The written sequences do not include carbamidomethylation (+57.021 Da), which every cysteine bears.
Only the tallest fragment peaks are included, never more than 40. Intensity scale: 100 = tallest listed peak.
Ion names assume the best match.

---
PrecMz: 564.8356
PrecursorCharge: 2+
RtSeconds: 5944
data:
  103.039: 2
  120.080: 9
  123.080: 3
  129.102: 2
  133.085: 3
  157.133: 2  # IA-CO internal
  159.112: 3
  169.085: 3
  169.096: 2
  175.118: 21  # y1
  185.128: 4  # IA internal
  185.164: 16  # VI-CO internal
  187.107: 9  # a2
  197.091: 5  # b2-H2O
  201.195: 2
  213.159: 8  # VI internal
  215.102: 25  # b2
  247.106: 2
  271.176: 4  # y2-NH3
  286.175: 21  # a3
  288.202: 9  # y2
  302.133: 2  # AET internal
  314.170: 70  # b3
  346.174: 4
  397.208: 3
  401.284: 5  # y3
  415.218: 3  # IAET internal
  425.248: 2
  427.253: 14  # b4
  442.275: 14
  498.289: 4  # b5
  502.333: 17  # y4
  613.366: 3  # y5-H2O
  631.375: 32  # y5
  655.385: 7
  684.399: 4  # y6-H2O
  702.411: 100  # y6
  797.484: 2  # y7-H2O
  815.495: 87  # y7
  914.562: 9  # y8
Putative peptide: (fo)-SVVIAETIIR (likely, 80%); alternatively S(fo)VVIAETIIR (unlikely, 10%)
Neutral mass: 1127.657 Da

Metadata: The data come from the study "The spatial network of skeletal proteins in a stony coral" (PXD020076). The material is from Stylophora pistillata. Sample details: material: skeleton (cleaned skeletal powder); treatment: BS3 cross-linking; extract: EDTA-insoluble skeletal organic matrix. Cleavage enzyme: trypsin. Which instrument? Q Exactive HF.